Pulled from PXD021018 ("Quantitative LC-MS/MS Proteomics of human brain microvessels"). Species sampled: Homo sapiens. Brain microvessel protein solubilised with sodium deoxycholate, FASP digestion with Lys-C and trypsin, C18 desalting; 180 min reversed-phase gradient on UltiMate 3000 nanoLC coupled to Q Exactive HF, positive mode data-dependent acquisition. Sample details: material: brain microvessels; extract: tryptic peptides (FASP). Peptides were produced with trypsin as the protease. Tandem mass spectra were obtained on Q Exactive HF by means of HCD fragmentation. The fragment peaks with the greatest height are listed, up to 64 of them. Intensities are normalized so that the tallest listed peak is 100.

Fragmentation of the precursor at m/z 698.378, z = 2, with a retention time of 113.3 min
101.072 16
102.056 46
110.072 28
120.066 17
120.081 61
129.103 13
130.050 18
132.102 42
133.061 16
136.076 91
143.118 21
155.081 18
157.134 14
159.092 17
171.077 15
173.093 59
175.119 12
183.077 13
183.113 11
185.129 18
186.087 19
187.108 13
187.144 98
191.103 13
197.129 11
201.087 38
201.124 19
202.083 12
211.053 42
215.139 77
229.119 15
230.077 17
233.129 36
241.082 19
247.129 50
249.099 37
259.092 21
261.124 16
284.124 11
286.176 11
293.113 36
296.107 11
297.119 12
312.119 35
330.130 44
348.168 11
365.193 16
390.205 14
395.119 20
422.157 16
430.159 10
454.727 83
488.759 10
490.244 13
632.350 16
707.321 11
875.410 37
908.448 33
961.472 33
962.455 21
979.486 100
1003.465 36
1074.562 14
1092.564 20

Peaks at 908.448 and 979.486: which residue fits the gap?
The peaks are 71.038 apart, matching alanine (A) with residue mass 71.037.

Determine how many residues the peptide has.
It contains 13 residues.

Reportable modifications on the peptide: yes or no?
No, none to report.

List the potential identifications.
QHVVSVEEALLAT
P(correct): 99%

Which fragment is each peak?
101.072 a1
102.056 y1-H2O
110.072 Imm-H
120.066 y1
173.093 y2-H2O
191.103 y2
249.099 b2-NH3
286.176 y3-H2O
312.119 EEA-H2O internal
330.130 EEA internal
348.168 b3-NH3
365.193 b3
390.205 b7++
454.727 b8++
490.244 b9++
632.350 b6-H2O
908.448 b8
961.472 b9-H2O
962.455 b9-NH3
979.486 b9
1074.562 b10-H2O
1092.564 b10